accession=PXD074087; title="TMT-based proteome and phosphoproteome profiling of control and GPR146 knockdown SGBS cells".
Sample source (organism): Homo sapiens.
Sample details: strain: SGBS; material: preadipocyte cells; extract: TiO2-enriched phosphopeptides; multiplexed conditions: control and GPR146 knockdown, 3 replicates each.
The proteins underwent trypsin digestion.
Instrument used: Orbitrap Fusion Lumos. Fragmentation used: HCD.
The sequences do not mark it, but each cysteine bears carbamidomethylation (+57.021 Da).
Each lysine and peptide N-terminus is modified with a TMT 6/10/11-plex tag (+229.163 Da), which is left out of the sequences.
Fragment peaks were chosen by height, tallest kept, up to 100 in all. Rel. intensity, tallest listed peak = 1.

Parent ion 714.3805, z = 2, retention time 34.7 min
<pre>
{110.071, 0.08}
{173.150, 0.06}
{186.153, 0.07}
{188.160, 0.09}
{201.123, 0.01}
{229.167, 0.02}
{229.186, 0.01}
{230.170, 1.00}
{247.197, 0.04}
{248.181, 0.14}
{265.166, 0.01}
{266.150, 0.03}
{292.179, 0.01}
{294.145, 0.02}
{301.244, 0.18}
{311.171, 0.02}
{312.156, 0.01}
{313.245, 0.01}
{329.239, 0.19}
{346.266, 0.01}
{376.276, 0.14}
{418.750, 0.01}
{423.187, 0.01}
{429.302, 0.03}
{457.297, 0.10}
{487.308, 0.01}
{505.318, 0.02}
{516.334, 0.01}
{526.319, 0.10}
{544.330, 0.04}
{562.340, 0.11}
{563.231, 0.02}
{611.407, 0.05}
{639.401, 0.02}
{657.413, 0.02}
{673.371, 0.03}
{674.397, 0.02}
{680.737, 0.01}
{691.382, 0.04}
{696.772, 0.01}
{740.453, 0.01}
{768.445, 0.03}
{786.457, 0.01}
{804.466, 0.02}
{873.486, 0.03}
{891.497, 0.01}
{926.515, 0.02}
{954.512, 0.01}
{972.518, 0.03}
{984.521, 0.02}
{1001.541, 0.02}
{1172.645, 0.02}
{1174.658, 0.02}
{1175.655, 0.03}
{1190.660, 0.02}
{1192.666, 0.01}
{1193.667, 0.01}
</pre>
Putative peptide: VQS(+79.97)LEGEK (confidence 99%)
Elemental formula: C53[13C]8H105N12[15N]2O22P
Monoisotopic mass: 1426.7475 Da
Bonds covered: 7 of 7
Observed mass: 1426.746 Da
Stretches of unproven order: none
Marked peaks: 230.170 = tag ion, 301.244 = a1, 329.239 = b1, 376.276 = y1, 429.302 = a2, 457.297 = b2, 487.308 = y2-H2O, 505.318 = y2, 526.319 = b3-H3PO4, 544.330 = y3-H2O, 562.340 = y3, 639.401 = b4-H3PO4, 673.371 = y4-H2O, 691.382 = y4, 768.445 = b5-H3PO4, 786.457 = y5-H2O, 804.466 = y5, 873.486 = y6-H3PO4, 954.512 = b7-H3PO4, 1001.541 = y7-H3PO4